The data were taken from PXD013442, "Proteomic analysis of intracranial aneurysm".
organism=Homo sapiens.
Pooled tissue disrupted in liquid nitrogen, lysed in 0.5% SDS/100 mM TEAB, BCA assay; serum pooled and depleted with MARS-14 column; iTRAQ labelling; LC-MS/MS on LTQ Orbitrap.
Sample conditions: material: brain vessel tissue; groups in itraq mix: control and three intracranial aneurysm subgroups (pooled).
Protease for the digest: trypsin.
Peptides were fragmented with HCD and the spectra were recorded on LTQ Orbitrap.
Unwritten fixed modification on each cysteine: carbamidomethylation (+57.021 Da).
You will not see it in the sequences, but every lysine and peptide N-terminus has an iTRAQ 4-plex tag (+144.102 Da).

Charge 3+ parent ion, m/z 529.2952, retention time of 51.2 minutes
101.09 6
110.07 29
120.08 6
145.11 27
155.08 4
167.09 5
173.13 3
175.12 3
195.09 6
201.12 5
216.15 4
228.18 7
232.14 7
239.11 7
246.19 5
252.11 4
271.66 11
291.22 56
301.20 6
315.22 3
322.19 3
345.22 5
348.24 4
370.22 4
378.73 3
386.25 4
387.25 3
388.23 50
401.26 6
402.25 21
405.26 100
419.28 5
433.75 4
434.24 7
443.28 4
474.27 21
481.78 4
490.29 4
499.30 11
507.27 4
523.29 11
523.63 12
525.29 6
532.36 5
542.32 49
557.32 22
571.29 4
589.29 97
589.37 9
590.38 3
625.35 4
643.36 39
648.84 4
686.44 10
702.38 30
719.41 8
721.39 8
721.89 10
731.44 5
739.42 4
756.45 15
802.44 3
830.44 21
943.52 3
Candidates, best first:
1) SLEDLQLTHNK | 0.99
Chemical formula: C63[13C]6H116N18[15N]2O22
Theoretical neutral mass: 1584.8715 Da
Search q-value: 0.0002
Protein match: Lumican (LUM, P51884)
Location: 138-148
Peak assignments:
101.09 6 n/a
110.07 29 H immonium
120.08 6 n/a
145.11 27 intact tag
155.08 4 n/a
167.09 5 n/a
173.13 3 n/a
175.12 3 n/a
195.09 6 n/a
201.12 5 n/a
216.15 4 n/a
228.18 7 n/a
232.14 7 b1
239.11 7 internal TH
246.19 5 n/a
252.11 4 internal HN
271.66 11 y3(2+)
291.22 56 y1
301.20 6 n/a
315.22 3 n/a
322.19 3 y4(2+)
345.22 5 b2
348.24 4 n/a
370.22 4 n/a
378.73 3 y5(2+)
386.25 4 n/a
387.25 3 y2-H2O
388.23 50 y2-NH3
401.26 6 n/a
402.25 21 n/a
405.26 100 y2
419.28 5 n/a
433.75 4 y6-H2O(2+)
434.24 7 y6-NH3(2+)
443.28 4 n/a
474.27 21 b3
481.78 4 n/a
490.29 4 y7-H2O(2+)
499.30 11 y7(2+)
507.27 4 n/a
523.29 11 parent-H2O(3+)
523.63 12 parent-NH3(3+)
525.29 6 y3-NH3
532.36 5 n/a
542.32 49 y3
557.32 22 n/a
571.29 4 b4-H2O
589.29 97 b4
589.37 9 n/a
590.38 3 n/a
625.35 4 y4-H2O
643.36 39 y4
648.84 4 n/a
686.44 10 n/a
702.38 30 b5
719.41 8 n/a
721.39 8 n/a
721.89 10 n/a
731.44 5 n/a
739.42 4 y5-NH3
756.45 15 y5
802.44 3 a6
830.44 21 b6
943.52 3 b7